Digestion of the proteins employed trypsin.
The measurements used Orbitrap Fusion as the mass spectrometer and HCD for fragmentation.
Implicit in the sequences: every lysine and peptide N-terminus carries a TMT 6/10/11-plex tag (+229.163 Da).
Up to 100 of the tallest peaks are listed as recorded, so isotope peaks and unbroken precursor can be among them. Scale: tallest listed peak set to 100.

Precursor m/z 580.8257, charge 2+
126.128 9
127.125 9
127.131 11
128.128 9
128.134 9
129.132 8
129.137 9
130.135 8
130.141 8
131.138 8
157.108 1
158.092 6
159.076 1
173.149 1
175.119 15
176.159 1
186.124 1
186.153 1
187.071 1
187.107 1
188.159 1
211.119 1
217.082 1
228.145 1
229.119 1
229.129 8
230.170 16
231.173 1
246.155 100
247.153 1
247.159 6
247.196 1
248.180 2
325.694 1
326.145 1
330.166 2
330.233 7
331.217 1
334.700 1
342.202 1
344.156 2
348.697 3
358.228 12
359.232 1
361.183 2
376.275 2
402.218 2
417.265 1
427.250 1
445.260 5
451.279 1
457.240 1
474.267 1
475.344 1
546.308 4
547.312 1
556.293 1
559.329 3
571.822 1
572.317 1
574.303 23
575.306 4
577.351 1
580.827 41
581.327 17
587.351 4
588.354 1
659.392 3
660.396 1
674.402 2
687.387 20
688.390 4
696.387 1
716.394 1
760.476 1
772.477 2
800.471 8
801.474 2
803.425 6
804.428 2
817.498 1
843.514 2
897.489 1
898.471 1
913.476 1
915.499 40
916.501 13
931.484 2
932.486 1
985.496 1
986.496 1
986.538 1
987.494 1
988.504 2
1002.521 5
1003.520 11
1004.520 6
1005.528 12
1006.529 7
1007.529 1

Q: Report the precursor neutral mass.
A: Neutral mass = 2 × (m/z − 1.00728) = 1159.637 Da.

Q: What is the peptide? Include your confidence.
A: QSELLDAR
P(correct): 99%

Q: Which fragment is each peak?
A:
126.13: reporter ion
127.13: reporter ion
127.13: reporter ion
128.13: reporter ion
128.13: reporter ion
129.13: reporter ion
129.14: reporter ion
130.14: reporter ion
130.14: reporter ion
131.14: reporter ion
157.11: y1-18
158.09: y1-17
159.08: int DA-28
175.12: y1
187.07: int DA
217.08: int SE
228.15: y2-18
229.12: int LD
229.13: y2-17
230.17: tag ion
231.17: tag ion 13C
246.16: y2
247.16: y2 13C
330.17: int SEL
330.23: a1
342.20: int LLD
344.16: y3-17
358.23: b1
359.23: b1 13C
361.18: y3
402.22: y7^2+
417.27: a2
427.25: b2-18
445.26: b2
457.24: y4-17
474.27: y4
546.31: a3
547.31: a3 13C
556.29: b3-18
571.82: precursor-18^2+
574.30: b3
575.31: b3 13C
580.83: precursor^2+
581.33: precursor^2+ 13C
587.35: y5
588.35: y5 13C
659.39: a4
660.40: a4 13C
687.39: b4
688.39: b4 13C
716.39: y6
772.48: a5
800.47: b5
801.47: b5 13C
803.43: y7
804.43: y7 13C
897.49: b6-18
898.47: b6-17
915.50: b6
916.50: b6 13C
986.54: b7

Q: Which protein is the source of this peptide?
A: Drosophila dodeca-satellite protein 1 (Dp1, Q9U982), residues 151 to 158.